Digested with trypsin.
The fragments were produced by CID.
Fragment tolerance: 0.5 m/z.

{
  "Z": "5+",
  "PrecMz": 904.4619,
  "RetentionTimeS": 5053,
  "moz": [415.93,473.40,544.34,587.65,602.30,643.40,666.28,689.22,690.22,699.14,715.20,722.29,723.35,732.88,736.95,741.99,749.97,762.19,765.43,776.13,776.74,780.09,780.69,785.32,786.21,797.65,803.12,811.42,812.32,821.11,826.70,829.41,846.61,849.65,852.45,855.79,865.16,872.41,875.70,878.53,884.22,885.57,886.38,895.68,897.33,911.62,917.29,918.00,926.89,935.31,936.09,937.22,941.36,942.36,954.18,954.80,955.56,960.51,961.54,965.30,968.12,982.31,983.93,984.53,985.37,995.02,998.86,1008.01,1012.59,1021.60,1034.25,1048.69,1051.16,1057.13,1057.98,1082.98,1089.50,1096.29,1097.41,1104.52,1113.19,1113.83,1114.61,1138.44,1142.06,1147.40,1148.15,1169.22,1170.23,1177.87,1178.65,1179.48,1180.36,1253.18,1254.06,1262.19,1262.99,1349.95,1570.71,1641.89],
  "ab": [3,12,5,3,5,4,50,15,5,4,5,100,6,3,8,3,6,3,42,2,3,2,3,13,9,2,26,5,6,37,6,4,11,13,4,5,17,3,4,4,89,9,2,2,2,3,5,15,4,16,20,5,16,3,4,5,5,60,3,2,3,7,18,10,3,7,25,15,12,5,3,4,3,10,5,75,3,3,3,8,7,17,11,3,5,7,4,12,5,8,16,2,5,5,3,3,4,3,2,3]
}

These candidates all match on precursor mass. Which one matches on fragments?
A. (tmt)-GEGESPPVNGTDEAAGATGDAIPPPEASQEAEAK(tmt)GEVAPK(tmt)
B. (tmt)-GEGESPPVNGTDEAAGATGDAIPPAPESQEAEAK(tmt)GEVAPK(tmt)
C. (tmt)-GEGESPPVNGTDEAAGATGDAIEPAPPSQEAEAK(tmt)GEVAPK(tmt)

Candidate C, (tmt)-GEGESPPVNGTDEAAGATGDAIEPAPPSQEAEAK(tmt)GEVAPK(tmt). Series b and y, matched ions: 25 for A, 24 for B and 28 for C.

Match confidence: secure, 99%
Fragment matches: 473.40 is y2+ or b3+, 544.34 is y3+, 602.30 is b4+, 643.40 is y4+, 689.22 is b5+, 690.22 is b5+ 13C, 829.41 is y6+, 849.65 is b16++, 865.16 is y21+++, 884.22 is y22+++, 960.51 is y25+++, 983.93 is y26+++, 998.86 is y15++, 1008.01 is y27+++, 1012.59 is b20-H2O++, 1057.13 is b21++, 1082.98 is y17++ or y29-H2O+++, 1113.83 is b22++, 1169.22 is b23-H2O++